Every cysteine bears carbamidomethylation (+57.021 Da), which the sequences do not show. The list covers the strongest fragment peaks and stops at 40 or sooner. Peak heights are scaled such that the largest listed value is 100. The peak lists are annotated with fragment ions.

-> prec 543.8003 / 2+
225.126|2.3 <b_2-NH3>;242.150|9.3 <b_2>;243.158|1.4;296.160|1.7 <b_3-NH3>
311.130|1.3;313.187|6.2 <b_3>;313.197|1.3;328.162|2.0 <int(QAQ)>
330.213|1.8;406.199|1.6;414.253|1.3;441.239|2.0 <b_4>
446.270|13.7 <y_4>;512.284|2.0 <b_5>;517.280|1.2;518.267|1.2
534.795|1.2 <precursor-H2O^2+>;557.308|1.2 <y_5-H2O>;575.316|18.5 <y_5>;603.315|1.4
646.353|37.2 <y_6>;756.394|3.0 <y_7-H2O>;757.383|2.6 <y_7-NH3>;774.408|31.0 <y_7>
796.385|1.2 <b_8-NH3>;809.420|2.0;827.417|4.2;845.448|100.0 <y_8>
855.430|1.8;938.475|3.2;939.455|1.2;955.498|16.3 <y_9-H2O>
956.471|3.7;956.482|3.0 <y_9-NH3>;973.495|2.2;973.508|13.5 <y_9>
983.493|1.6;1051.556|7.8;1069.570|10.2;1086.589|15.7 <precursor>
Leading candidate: LQAQAETAVR [99%]
Elemental formula: C45H79N15O16 | Share of listed intensity explained: 85% | Bond coverage: 6 of 9 | Observed mass: 1085.586 Da | Residues whose order the peaks leave open: T7-R10

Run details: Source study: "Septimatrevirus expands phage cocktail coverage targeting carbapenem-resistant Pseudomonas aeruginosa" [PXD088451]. Digested with trypsin. For these measurements the instrument was timsTOF HT.